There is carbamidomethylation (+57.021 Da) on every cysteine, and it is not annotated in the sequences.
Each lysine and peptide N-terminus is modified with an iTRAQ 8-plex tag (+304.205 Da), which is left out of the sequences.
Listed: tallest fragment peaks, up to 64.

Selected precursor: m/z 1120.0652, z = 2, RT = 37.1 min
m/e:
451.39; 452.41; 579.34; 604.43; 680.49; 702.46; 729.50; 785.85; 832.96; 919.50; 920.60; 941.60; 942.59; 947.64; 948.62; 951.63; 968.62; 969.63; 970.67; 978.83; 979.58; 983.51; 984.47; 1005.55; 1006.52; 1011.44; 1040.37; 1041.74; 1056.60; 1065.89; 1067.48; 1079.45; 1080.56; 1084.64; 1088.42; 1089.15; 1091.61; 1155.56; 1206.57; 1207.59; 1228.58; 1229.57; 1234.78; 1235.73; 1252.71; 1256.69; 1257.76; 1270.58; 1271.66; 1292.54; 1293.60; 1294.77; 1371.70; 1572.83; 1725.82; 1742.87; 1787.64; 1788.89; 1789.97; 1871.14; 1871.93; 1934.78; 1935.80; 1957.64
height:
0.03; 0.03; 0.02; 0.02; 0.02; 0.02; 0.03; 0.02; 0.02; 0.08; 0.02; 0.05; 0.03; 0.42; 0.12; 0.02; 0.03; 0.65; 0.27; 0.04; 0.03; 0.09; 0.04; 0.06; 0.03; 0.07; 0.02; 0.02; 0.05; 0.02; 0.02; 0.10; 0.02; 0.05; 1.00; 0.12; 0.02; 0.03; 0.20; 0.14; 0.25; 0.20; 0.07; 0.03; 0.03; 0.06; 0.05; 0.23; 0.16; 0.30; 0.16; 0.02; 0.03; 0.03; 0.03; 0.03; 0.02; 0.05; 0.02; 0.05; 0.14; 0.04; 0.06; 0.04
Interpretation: M(ox)SESLDTADPAVTGAK + a sodium ion in place of a proton (+21.982 Da) (site open)
Certainty: 0.40
Precursor neutral mass: 2238.116 Da
Fragment ions: 451.39: y1; 579.34: y3; 680.49: y4; 947.64: y7; 1256.69: y10; 983.51: b6; 1292.54: b9; 1788.89: b15; 1056.60: a7; 948.62: y7 M+1; 984.47: b6 M+1; 1257.76: y10 M+1; 1293.60: b9 M+1; 1789.97: b15 M+1

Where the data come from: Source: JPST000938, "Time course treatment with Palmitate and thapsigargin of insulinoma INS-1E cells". Organism(s): Rattus rattus. Sample conditions: material: INS-1E insulinoma cells; strain: INS-1E. Cleaved with trypsin. Instrument and fragmentation method: LTQ Orbitrap Velos, CID. Expect fragment mass errors of up to 0.5 m/z.